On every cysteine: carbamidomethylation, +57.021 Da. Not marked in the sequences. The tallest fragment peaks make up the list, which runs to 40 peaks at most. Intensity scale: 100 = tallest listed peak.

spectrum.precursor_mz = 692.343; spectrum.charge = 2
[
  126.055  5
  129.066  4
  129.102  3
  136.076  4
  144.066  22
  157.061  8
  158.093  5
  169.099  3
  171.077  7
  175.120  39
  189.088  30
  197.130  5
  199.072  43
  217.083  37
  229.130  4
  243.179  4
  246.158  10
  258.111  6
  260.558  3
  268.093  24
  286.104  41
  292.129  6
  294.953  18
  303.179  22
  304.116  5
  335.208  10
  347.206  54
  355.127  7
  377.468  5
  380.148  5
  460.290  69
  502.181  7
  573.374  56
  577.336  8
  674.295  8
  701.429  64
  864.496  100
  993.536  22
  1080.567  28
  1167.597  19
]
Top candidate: N[Deamidated]TSSEYQILTAR (confidence 0.99)
Modified residues: deamidation on N1
Molecular formula: C58H94N16O23
Calculated mass: 1382.6678 Da
Share of listed intensity explained: 79%
Bond coverage: 10 of 11
Protein match: High affinity immunoglobulin gamma Fc receptor I (FCGR1A, P12314)
Residues: 240-251
Protein's organism: Homo sapiens
Precursor neutral mass: 1382.671 Da
Explained peaks:
| m/z | ion |
|---|---|
| 175.12 | y1 |
| 246.16 | y2 |
| 347.21 | y3 |
| 460.29 | y4 |
| 573.37 | y5 |
| 701.43 | y6 |
| 864.50 | y7 |
| 993.54 | y8 |
| 1080.57 | y9 |
| 1167.60 | y10 |
| 217.08 | b2 |
| 304.12 | b3 |
| 158.09 | y1-17 |
| 229.13 | y2-17 |
| 199.07 | b2-18 |
| 286.10 | b3-18 |
| 502.18 | b5-18 |
| 189.09 | a2 |
| 292.13 | int(YQ) |
| 380.15 | int(SEY) |
| 136.08 | immonium Y |

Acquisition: The sample was sourced from Homo sapiens. The enzyme used for digestion was trypsin. Tandem mass spectra were obtained by HCD.